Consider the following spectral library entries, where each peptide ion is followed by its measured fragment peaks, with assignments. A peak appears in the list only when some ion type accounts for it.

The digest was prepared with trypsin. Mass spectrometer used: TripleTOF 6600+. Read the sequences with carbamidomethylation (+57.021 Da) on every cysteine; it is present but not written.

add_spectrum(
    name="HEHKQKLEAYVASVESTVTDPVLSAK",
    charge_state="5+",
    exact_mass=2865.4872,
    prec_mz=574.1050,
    productMz=[110.071, 136.075, 213.160, 229.117, 305.182, 418.271, 517.342, 551.290, 614.386, 682.368, 712.385, 729.410, 810.919, 830.459, 1264.641, 1434.740, 1503.784, 1521.784, 1602.836, 1749.888],
    i=[11, 11, 9, 16, 19, 13, 11, 14, 93, 14, 11, 27, 16, 100, 20, 30, 51, 33, 32, 14],
    label=["imm H", "imm Y", "int VL", "int VE", "y_3+", "y_4+", "y_5+", "b_9++", "y_6+", "b_11++", "y_7-NH3+", "y_7+", "b_14++", "y_8+", "b_10+", "b_12+", "y_15+", "b_13+", "y_16+", "b_15+"]
)
Confidence: confident, 99%

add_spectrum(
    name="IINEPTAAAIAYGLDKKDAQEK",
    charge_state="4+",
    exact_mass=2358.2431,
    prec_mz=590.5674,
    productMz=[136.078, 185.130, 199.180, 216.098, 227.177, 244.094, 341.216, 357.173, 470.252, 475.259, 846.455, 881.468, 896.972, 1131.598, 1294.665, 1365.703, 1478.777, 1549.817, 1890.000],
    i=[20, 7, 49, 10, 23, 13, 7, 9, 11, 9, 9, 14, 7, 18, 48, 11, 31, 44, 100],
    label=["imm Y", "int AI", "a_2+", "int NE-CO", "b_2+", "int NE", "b_3+", "int INE", "b_4+", "y_4+", "y_7+", "b_9+", "y_17++", "y_10+", "y_11+", "y_12+", "y_13+", "y_14+", "y_18+"]
)
Confidence: confident, 99%